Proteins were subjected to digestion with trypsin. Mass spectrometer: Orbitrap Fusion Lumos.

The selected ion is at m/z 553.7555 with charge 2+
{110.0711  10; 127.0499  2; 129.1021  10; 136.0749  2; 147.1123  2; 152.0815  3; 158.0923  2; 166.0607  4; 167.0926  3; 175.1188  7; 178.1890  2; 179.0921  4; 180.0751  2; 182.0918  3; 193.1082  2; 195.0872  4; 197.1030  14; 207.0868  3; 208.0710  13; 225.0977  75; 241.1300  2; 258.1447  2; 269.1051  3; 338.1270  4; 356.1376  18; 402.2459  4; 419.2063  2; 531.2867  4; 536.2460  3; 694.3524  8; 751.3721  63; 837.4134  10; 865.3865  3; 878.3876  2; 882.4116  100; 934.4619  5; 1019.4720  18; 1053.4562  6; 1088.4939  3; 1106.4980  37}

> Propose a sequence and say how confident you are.
SHMGYEQVR (very strong)

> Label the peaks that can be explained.
175.12 = y_1 | 402.25 = y_3 | 531.29 = y_4 | 694.35 = y_5 | 751.37 = y_6 | 882.41 = y_7 | 1019.47 = y_8 | 225.10 = b_2 | 356.14 = b_3 | 158.09 = y_1-NH3 | 865.39 = y_7-NH3 | 338.13 = b_3-H2O | 197.10 = a_2 | 1106.50 = precursor | 269.11 = int(HM) | 110.07 = Imm-H | 136.07 = Imm-Y

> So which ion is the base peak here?
Ion: y_7. m/z: 882.4116. Corresponds to the last 7 residues (MGYEQVR), charge 1+.

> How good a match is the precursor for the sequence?
Referenced to the computed m/z of 553.7560, the error is -0.9 ppm.

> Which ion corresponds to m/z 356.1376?
What appears at m/z 356.1376 is b_3, namely the first 3 residues (SHM), charge 1+.

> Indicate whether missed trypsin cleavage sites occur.
Missed cleavages: none.